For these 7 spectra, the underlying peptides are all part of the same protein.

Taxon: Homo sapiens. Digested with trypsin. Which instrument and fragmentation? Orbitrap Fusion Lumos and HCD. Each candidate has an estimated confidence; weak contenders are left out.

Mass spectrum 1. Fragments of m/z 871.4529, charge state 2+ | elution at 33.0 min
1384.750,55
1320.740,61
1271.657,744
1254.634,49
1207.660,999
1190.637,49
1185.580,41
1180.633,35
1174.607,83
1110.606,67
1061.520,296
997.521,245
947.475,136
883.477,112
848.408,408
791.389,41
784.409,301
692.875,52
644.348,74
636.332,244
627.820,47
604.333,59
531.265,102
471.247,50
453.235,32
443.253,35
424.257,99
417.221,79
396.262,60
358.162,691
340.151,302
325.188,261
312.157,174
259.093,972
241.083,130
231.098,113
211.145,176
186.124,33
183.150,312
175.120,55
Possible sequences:
* EEVLPINVGM(ox)LNGGQR - firm, 99%
Fragment assignments: y1+ 175.120, internal LP-CO 183.150, internal LP 211.145, a2+ 231.098, b2-H2O+ 241.083, b2+ 259.093, internal PIN 325.188, b3-H2O+ 340.151, b3+ 358.162, y4+ 417.221, internal PINV 424.257, a4+ 443.253, b4-H2O+ 453.235, b4+ 471.247, y5+ 531.265, y12-CH4SO++ 604.333, y12-NH3++ 627.820, y12++ 636.332, y6+ 644.348, y13++ 692.875, y8-CH4SO+ 784.409, y7+ 791.389, y8+ 848.408, y9-CH4SO+ 883.477, y9+ 947.475, y10-CH4SO+ 997.521, y10+ 1061.520, y11-CH4SO+ 1110.606, y11+ 1174.607, y12-CH4SO+ 1207.660, y12-NH3+ 1254.634, y12+ 1271.657, y13-CH4SO+ 1320.740, y13+ 1384.750

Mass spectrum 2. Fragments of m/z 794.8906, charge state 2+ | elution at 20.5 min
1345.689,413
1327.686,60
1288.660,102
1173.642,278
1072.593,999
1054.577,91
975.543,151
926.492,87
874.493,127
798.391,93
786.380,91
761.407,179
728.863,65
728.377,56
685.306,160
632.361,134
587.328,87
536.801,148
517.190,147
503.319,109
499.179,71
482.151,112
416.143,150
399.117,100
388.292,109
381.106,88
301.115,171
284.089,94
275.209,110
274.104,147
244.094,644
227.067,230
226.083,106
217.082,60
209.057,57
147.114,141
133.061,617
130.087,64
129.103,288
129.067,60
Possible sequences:
* DQGDTPTLEEDLKK - firm, 99%
Fragment assignments: y1-H2O+ 129.103, y1-NH3+ 130.087, y1+ 147.114, internal DT 217.082, b2-H2O+ 226.083, b2-NH3+ 227.067, b2+ 244.094, internal GDT 274.104, y2+ 275.209, b3-NH3+ 284.089, b3+ 301.115, y3+ 388.292, b4-NH3+ 399.117, b4+ 416.143, b5-H2O+ 499.179, y4+ 503.319, b5+ 517.190, y9++ 536.801, y10++ 587.328, y5+ 632.361, internal PTLEED 685.306, y13-H2O++ 728.377, y13-NH3++ 728.863, y6+ 761.407, parent-NH3++ 786.380, y7+ 874.493, y8+ 975.543, y9-H2O+ 1054.577, y9+ 1072.593, y10+ 1173.642, y11+ 1288.660, y12-H2O+ 1327.686, y12+ 1345.689

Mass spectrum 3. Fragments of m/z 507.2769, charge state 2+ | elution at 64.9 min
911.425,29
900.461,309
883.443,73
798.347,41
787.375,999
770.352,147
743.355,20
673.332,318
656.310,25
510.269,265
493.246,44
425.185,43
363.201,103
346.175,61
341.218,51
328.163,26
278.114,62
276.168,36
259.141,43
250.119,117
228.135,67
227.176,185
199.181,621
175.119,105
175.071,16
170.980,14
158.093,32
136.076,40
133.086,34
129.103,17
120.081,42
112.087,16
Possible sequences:
* ILNYFSTR - firm, 99%
Fragment assignments: imm(R-NH3) 112.087, imm(F) 120.081, imm(Y) 136.076, y1-NH3+ 158.093, y1+ 175.119, a2+ 199.181, b2+ 227.176, internal LN 228.135, internal NY-CO 250.119, y2-NH3+ 259.141, y2+ 276.168, internal NY 278.114, y5-H2O++ 328.163, b3+ 341.218, y3-NH3+ 346.175, y3+ 363.201, internal NYF 425.185, y4-NH3+ 493.246, y4+ 510.269, y5-NH3+ 656.310, y5+ 673.332, y6-NH3+ 770.352, y6+ 787.375, y7+ 900.461

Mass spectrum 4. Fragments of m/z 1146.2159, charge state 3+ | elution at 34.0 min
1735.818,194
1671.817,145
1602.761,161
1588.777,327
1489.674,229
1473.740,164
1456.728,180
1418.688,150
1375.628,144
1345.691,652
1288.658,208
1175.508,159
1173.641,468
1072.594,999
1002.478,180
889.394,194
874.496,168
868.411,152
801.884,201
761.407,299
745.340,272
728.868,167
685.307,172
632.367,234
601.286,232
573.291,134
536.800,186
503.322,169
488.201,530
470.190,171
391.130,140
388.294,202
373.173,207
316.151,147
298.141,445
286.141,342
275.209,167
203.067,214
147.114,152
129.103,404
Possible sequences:
* DSLGDIDSEKDSLNIVM(ox)DQGDTPTLEEDLKK - firm, 99%
Fragment assignments: y1-H2O+ 129.103, y1+ 147.114, b2+ 203.067, y2+ 275.209, internal LGD 286.141, b3-H2O+ 298.141, b3+ 316.151, b4+ 373.173, y3+ 388.294, internal M(ox)DQ 391.130, b5-H2O+ 470.190, b5+ 488.201, y4+ 503.322, y9++ 536.800, a6+ 573.291, b6+ 601.286, y5+ 632.367, internal PTLEED 685.307, y13-NH3++ 728.868, b14++ 745.340, y6+ 761.407, b15++ 801.884, y15++ 868.411, y7+ 874.496, y9+ 1072.594, y10+ 1173.641, b11+ 1175.508, y11+ 1288.658, y12+ 1345.691, b13+ 1375.628, y25++ 1418.688, y13-NH3+ 1456.728, y13+ 1473.740, b14+ 1489.674, y14+ 1588.777, b15+ 1602.761, y15-CH4SO+ 1671.817, y15+ 1735.818

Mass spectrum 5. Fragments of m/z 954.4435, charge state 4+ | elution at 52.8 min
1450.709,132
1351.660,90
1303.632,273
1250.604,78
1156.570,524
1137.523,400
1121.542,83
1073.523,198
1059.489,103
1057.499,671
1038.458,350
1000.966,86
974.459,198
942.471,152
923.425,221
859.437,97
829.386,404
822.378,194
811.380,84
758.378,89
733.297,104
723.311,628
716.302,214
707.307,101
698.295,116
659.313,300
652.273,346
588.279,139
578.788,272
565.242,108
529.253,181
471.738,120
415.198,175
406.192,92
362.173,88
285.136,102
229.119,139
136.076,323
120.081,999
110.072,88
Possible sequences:
* HFTNDTILDVFFYNSPTYC(cam)QTIVDTVASEM(ox)NR - firm, 99%
Fragment assignments: imm(H) 110.072, imm(F) 120.081, imm(Y) 136.076, internal LD 229.119, b2+ 285.136, internal DVF 362.173, b7-H2O++ 406.192, b7++ 415.198, b8++ 471.738, b9++ 529.253, y4+ 565.242, b10++ 578.788, y5-CH4SO+ 588.279, y5+ 652.273, y6-CH4SO+ 659.313, b6-H2O+ 698.295, b6+ 716.302, y6+ 723.311, y7-CH4SO+ 758.378, b7-H2O+ 811.380, y7+ 822.378, b7+ 829.386, y8+ 923.425, b8+ 942.471, y9-CH4SO+ 974.459, y17++ 1000.966, y9+ 1038.458, b9+ 1057.499, y10-CH4SO+ 1073.523, y10+ 1137.523, b10+ 1156.570, y11+ 1250.604, b11+ 1303.632, y12+ 1351.660, b12+ 1450.709

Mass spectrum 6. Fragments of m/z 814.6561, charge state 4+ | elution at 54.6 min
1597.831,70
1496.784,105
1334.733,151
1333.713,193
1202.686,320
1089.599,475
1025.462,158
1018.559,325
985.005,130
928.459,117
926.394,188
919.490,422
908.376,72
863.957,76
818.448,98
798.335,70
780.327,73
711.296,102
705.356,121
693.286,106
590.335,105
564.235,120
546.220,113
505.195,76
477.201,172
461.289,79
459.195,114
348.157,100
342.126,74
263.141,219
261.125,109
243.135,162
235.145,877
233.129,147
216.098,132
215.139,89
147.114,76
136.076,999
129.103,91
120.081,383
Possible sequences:
* YVPYSESFSQVLEETYMLAVTLDEWKK - firm, 99%
Fragment assignments: imm(F) 120.081, y1-H2O+ 129.103, imm(Y) 136.076, y1+ 147.114, internal TL 215.139, internal SQ 216.098, internal PY-CO 233.129, a2+ 235.145, internal LE 243.135, internal PY 261.125, b2+ 263.141, internal PYS 348.157, y3+ 461.289, internal PYSE 477.201, internal PYSES 564.235, y4+ 590.335, y5+ 705.356, internal PYSESF 711.296, y6+ 818.448, y14++ 863.957, y7+ 919.490, y15++ 928.459, y16++ 985.005, y8+ 1018.559, y9+ 1089.599, y10+ 1202.686, y11+ 1333.713, y12+ 1496.784, y13+ 1597.831

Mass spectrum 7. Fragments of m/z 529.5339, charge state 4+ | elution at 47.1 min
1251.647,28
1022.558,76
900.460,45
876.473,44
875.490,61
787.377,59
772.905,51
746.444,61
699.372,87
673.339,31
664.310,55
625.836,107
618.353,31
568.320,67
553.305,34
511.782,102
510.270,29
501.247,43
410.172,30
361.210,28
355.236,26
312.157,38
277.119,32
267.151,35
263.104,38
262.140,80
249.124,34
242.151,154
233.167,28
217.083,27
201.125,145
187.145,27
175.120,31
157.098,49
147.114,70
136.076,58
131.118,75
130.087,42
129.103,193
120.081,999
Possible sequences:
* LQLSEFFDIFEKEKVDK - firm, 99%
Fragment assignments: imm(F) 120.081, y1-H2O+ 129.103, y1-NH3+ 130.087, y1+ 147.114, internal LS 201.125, internal SE 217.083, b2+ 242.151, internal EF-CO 249.124, y2+ 262.140, internal FD 263.104, internal EF 277.119, b3+ 355.236, y3+ 361.210, internal FFD 410.172, y8++ 511.782, b5-H2O+ 553.305, y9++ 568.320, y5+ 618.353, y10++ 625.836, y11++ 699.372, y6+ 746.444, y12++ 772.905, y7+ 875.490, y8+ 1022.558

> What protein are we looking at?
Triacylglycerol hydrolase DDHD2 (DDHD2, O94830).

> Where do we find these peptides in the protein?
YVPYSESFSQVLEETYMLAVTLDEWKK (125-151), HFTNDTILDVFFYNSPTYCQTIVDTVASEMNR (298-329), DSLGDIDSEKDSLNIVMDQGDTPTLEEDLKK (366-396), DQGDTPTLEEDLKK (383-396), LQLSEFFDIFEKEKVDK (397-413), ILNYFSTR (437-444), EEVLPINVGMLNGGQR (643-658).

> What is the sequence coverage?
Residues covered: 131; residues in the protein: 711; coverage: 18%.